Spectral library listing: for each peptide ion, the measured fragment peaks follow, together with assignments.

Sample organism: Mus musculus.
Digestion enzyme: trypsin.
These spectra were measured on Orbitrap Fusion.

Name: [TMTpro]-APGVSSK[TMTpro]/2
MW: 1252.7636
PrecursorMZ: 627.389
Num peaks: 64
155.082 6 internal PG
173.150 1
178.167 3
181.545 5
226.155 2
230.171 17
232.177 6
248.194 2
254.151 3 internal PGV
292.185 1
297.984 1
304.231 5
305.215 33 cleaved tag
313.188 1
323.172 2
341.183 2 internal PGVS
347.254 2
348.257 46 a1
376.252 100 b1
388.289 3
396.221 2
410.205 1
428.215 1 internal PGVSS
439.768 2 y6²⁺
446.226 1
451.321 18 y1
466.250 2
468.259 1
530.327 11 b3
538.353 17 y2
574.321 4
601.401 8 a4
607.375 2 y3-H2O
625.385 31 y3
629.395 10 b4
647.358 3
649.365 6
716.428 7 b5
717.392 5
718.391 6
719.393 8
721.401 10
723.409 4
724.409 4
724.454 5 y4
781.475 9 y5
785.447 1 b6-H2O
803.457 2 b6
821.466 2
860.518 4 y6-H2O
867.476 1
878.528 93 y6
946.968 1
949.565 7
1024.607 3
1066.620 1
1075.622 1
1078.639 1
1092.636 9
1093.635 9
1094.636 15
1096.646 19
1098.655 9
1099.655 12
Certainty: high, 99%

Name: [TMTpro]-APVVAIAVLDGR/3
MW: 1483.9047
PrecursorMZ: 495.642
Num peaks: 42
113.465 5
118.719 5
120.447 5
142.022 6
143.118 7
157.134 11
158.093 8 y1-NH3
168.079 8
181.544 51
190.032 8
193.209 8
211.688 7
215.114 10 y2-NH3
232.141 75 y2
245.997 8
246.028 7
246.857 7
251.826 8
255.097 8
266.643 7
303.804 7
336.225 19
343.821 8
359.882 8
367.381 7
371.744 8
376.253 64 b1
380.043 9
451.223 8
460.254 17 y4
544.381 16 a3
559.322 27 y5
571.374 10
572.375 100 b3
630.360 54 y6
671.443 45 b4
672.656 8
704.322 8
742.481 34 b5
743.443 13 y7
814.481 13 y8
1316.616 9
Certainty: high, 99%

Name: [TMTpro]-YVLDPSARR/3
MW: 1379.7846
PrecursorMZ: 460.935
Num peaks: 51
110.010 4
110.834 5
111.983 5
117.561 5
121.192 5
121.617 5
121.690 5
136.076 14 imm Y
142.714 7
143.915 5
159.171 5
161.092 7
175.120 45 y1
179.170 6
181.545 17
189.886 6
190.095 7
200.103 13
221.445 7
230.171 15
284.670 11 y5-H2O²⁺
285.162 22 y5-NH3²⁺
293.676 100 y5²⁺
305.215 25 cleaved tag
332.204 9
355.124 7
368.847 7
376.453 6
388.228 20
388.290 8
412.232 10 internal PSAR
416.798 7
424.504 7
426.982 7
429.258 11
430.243 32
434.216 15
440.285 9 a1
468.280 41 b1
472.264 27 y4-NH3
489.291 10 y4
504.836 7
526.312 10
567.348 17 b2
569.317 20 y5-NH3
586.345 21 y5
659.348 8
746.534 9
757.429 8
795.458 19 b4
1081.433 8
Certainty: high, 98%